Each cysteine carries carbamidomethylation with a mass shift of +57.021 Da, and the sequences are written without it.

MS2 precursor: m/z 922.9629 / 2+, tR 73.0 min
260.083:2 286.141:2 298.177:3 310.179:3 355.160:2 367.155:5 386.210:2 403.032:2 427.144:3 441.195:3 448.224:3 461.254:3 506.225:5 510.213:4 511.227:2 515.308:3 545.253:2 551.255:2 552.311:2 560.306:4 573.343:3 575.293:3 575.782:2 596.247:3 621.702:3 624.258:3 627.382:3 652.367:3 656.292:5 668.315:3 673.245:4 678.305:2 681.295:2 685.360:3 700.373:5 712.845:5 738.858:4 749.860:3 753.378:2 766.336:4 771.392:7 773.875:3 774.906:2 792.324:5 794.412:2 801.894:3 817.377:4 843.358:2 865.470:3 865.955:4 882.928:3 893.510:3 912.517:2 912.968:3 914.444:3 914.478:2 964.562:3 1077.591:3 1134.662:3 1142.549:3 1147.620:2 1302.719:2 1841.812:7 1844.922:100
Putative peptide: HGWENSVAAGALTGALYK
How sure: 90%
Theoretical neutral mass: 1843.9217 Da
Cleavages seen: 7 of 17
Protein match: Mitochondrial import inner membrane translocase subunit tim23 (tim23, Q9USM7)
Position in protein: 159-176
Species: Schizosaccharomyces pombe
Residues whose order the peaks leave open: H1-E4, V7-A8, G10-L12, T13-L16, Y17-K18
Explained peaks: {"310.18": "y2", "652.37": "y6", "893.51": "y9", "964.56": "y10", "1134.66": "y12", "510.21": "b4", "624.26": "b5"}

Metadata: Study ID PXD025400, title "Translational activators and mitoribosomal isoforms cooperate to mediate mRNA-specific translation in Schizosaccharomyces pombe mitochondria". The sample comes from Schizosaccharomyces pombe 927. Recorded for this sample: material: mitochondria; extract: anti-cMyc immunoprecipitate. Proteins were subjected to digestion with trypsin. Spectrometer: timsTOF Pro.